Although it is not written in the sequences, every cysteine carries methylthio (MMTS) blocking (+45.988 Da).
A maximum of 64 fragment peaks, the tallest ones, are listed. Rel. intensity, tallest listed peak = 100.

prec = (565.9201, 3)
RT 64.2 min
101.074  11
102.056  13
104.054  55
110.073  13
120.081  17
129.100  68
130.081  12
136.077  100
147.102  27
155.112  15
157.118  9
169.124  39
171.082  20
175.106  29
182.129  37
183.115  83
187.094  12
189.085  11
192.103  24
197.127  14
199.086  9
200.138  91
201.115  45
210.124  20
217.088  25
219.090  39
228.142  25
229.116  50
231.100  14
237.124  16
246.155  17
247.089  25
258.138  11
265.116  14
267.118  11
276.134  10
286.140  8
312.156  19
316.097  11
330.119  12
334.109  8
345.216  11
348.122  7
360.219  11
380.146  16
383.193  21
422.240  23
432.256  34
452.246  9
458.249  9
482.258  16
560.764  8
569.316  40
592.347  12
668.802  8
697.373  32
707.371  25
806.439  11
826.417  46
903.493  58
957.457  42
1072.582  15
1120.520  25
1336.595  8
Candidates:
1. IDMSEYMEQHSVAR (confidence 99%)
Modifications: none
Molecular formula: C70H110N20O25S2
Calculated mass: 1694.7392 Da
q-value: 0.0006
Neutral mass: 1694.738 Da
Peak annotations:
136.077	immonium Y
104.054	immonium M
229.116	b2
826.417	y7
957.457	y8
569.316	y5
432.256	y4
697.373	y6
1120.520	y9
246.155	y2
380.146	internal SEY
102.056	immonium E
110.073	immonium H
316.097	internal DMS-H2O
560.764	y9 2+
668.802	y11 2+
1336.595	y11
334.109	internal DMS
348.122	internal MSE

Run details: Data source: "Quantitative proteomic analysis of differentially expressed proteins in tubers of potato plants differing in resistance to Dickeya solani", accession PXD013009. The biological material was derived from Solanum tuberosum. Sample conditions: material: tuber tissue. Proteins were subjected to digestion with trypsin. What were the spectra measured on? Q Exactive.